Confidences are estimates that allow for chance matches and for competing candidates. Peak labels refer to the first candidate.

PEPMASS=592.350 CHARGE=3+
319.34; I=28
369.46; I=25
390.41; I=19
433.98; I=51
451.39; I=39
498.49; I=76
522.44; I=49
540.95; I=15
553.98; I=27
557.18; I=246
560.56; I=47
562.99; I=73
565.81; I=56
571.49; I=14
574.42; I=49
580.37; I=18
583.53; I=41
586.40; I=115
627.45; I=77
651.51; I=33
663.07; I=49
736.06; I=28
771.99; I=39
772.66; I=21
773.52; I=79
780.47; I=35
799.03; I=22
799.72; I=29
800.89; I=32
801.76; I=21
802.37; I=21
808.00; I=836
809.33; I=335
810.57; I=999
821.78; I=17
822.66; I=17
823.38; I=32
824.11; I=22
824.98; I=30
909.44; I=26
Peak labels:
451.39: y1
522.44: y2
651.51: y3
780.47: y4
909.44: y5
562.99: b4^2+
627.45: b5^2+
663.07: b6^2+
586.40: p-18^3+
Candidates, best first:
1. (+304.21)-K(+304.21)EEEEAK(+304.21) - 0.90
Molecular formula: C59[13C]21H134N12[15N]6O25
Calculated mass: 1774.0294 Da
Matched intensity: 13%
Cleavages seen: 5 of 6
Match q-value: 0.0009
Measured neutral mass: 1774.028 Da
Order taken from the database: K1-E2

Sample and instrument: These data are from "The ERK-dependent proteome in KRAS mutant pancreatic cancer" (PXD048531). The sample was obtained from Homo sapiens. Conditions of this sample: material: cultured cells; health: pancreatic ductal adenocarcinoma (KRAS mutant); extract: total peptides (global proteome); multiplexed conditions: SCH772984 1 uM vs vehicle (DMSO), 1 h and 24 h; fraction: 15. Peptides were generated by digestion with trypsin. Spectra were acquired by CID fragmentation; the instrument was Orbitrap Fusion Lumos. MS2 resolution: low (0.5 m/z tolerance).